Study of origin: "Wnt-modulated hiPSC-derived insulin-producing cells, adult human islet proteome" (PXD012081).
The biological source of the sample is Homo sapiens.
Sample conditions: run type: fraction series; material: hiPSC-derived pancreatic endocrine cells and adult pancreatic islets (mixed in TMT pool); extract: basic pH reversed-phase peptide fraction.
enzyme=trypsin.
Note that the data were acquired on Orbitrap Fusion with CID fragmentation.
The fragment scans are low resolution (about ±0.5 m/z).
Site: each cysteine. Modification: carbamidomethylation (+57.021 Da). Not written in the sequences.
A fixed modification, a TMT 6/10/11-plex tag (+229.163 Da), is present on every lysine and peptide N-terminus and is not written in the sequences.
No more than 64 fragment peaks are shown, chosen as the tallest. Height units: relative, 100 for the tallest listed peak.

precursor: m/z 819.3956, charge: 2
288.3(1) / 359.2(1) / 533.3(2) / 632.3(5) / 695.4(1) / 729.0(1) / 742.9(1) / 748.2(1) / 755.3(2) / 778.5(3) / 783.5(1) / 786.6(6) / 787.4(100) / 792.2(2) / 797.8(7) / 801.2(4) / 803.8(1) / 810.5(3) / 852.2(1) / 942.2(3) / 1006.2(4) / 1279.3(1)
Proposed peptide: ESSVPM[+15.9949]CQGELR
Probability correct: 90%
Alternatives: none in contention
Theoretical neutral mass: 1636.7752 Da
Mass error: +0.9 ppm
Matched intensity: 10%
Bond coverage: 3 of 11
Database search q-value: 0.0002
From protein: Prolyl 3-hydroxylase OGFOD1 (OGFOD1, Q8N543)
Measured neutral mass: 1636.777 Da
Identified fragments:
288.3(1) <unknown> / 359.2(1) <b1> / 533.3(2) <b3> / 632.3(5) <b4> / 695.4(1) <unknown> / 729.0(1) <unknown> / 742.9(1) <unknown> / 748.2(1) <unknown> / 755.3(2) <unknown> / 778.5(3) <unknown> / 783.5(1) <unknown> / 786.6(6) <unknown> / 787.4(100) <unknown> / 792.2(2) <unknown> / 797.8(7) <unknown> / 801.2(4) <unknown> / 803.8(1) <unknown> / 810.5(3) <p-H2O++> / 852.2(1) <unknown> / 942.2(3) <unknown> / 1006.2(4) <y8> / 1279.3(1) <unknown>